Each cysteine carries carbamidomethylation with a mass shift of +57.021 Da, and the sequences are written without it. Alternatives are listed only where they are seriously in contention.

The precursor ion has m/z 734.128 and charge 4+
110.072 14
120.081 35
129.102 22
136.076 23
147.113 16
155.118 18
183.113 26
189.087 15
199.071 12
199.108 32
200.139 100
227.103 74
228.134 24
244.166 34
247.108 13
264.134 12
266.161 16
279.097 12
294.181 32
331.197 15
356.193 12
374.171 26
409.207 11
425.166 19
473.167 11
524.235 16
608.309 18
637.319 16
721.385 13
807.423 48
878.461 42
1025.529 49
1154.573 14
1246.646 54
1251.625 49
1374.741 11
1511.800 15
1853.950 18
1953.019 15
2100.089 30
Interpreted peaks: y1 (147.113) | y2 (244.166) | y3 (331.197) | y5 (608.309) | y6 (721.385) | y10 (1246.646) | y11 (1374.741) | y12 (1511.800) | y15 (1853.950) | y16 (1953.019) | y17 (2100.089) | b2 (228.134) | b3 (356.193) | y1-H2O (129.102) | a2 (200.139) | int. PE-CO (199.108) | int. PE (227.103) | int. HK (266.161) | int. YD (279.097) | H immonium (110.072) | F immonium (120.081) | Y immonium (136.076)
ID: NLQYDTVFVNLDHKPEWLLNYSPK [confident]
Molecular formula: C137H201N33O39; Calculated monoisotopic mass: 2932.4759 Da; Bond coverage: 13 of 23; Protein: Glutathione S-transferase GST omega1 (SFRICE010915.2, A0A2H1WH63); Location: 41-64; Observed mass: 2932.483 Da

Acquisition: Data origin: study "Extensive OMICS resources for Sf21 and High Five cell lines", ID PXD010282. The study covers Spodoptera frugiperda and Trichoplusia ni. The sample: strain: Sf21; material: cells; extract: tryptic peptides, high pH reversed-phase prefractionated; method: MaxQuant Andromeda peak list, HCD FTMS. The digestion used trypsin. The peak lists were processed by MaxQuant, which moves fragments of known charge to their 1+ m/z.